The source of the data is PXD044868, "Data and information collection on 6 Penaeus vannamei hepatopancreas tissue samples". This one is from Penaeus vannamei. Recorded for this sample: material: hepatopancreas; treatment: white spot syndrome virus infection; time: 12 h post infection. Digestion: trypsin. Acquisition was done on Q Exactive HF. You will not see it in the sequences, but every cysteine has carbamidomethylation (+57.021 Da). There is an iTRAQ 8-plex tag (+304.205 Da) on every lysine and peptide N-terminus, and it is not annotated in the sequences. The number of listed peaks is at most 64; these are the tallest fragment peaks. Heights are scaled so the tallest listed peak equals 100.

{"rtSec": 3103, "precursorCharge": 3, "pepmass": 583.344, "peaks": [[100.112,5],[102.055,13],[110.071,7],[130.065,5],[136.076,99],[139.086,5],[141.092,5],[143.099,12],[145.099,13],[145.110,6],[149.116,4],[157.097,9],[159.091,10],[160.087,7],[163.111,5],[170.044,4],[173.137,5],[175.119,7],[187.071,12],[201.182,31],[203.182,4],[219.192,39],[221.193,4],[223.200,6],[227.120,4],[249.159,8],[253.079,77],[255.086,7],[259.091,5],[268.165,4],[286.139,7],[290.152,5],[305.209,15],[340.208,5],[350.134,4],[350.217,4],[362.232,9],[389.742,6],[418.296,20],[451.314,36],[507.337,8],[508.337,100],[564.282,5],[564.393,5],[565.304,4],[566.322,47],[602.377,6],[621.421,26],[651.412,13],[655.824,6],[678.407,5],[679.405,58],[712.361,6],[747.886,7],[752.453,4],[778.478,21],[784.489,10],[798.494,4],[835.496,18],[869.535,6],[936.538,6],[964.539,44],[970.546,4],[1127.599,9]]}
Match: GFGIVGEYLGK
Confidence: 0.99
Molecular formula: C68[13C]14H130N18[15N]2O21
Intensity explained: 58%
Bond coverage: 9 of 10
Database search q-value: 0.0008
Taxon: Penaeus vannamei
Measured neutral mass: 1747.010 Da
Stretches of unproven order: F2-G3
Peak labels: y1+ (451.314); y2+ (508.337); y3+ (621.421); y4+ (784.489); y6+ (970.546); b1+ (362.232); b3+ (566.322); b4+ (679.405); b5+ (778.478); b6+ (835.496); b7+ (964.539); b8+ (1127.599); a4+ (651.412); a7+ (936.538); internal-VG (157.097); internal-GE (187.071); internal-VGE (286.139); internal-GEY (350.134); imm(E) (102.055); imm(Y) (136.076); tag ion (305.209)